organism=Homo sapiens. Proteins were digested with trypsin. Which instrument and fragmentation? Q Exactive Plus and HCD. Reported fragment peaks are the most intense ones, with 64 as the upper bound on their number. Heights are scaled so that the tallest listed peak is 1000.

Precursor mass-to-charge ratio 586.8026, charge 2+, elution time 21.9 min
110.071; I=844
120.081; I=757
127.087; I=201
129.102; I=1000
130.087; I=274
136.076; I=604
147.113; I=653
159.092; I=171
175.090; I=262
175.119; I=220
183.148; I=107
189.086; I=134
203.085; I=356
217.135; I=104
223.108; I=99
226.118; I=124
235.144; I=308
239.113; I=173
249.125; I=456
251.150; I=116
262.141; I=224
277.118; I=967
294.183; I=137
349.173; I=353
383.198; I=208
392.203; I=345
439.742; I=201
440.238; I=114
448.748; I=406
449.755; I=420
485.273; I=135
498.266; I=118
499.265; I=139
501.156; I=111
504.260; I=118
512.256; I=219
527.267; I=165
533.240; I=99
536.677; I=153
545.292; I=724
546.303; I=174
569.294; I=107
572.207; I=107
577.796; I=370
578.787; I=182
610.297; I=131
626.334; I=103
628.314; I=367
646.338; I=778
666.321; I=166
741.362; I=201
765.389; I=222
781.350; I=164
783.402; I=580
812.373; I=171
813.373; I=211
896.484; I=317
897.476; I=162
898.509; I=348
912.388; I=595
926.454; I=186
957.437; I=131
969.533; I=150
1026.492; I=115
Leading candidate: FEIHTPVSDK
Certainty: 99%
Mods: none
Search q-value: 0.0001
From protein: Transcription termination factor 1 (TTF1, Q15361)
Residues: 8-17
Observed mass: 1171.591 Da
Residues the ladder does not order: F1-E2, P6-V7
Interpreted peaks:
imm(H)	110.071
imm(F)	120.081
y1-H2O	129.102
y1-NH3	130.087
y1	147.113
int HT	239.113
a2	249.125
int IH	251.150
y2	262.141
b2	277.118
y3	349.173
y7-H2O 2+	383.198
y7 2+	392.203
y8-H2O 2+	439.742
y8-NH3 2+	440.238
y8 2+	448.748
a4	499.265
y9-H2O 2+	504.260
b4	527.267
y5	545.292
parent-H2O 2+	577.796
b5-H2O	610.297
b5	628.314
y6	646.338
y7-H2O	765.389
y7	783.402
y8	896.484
b9	1026.492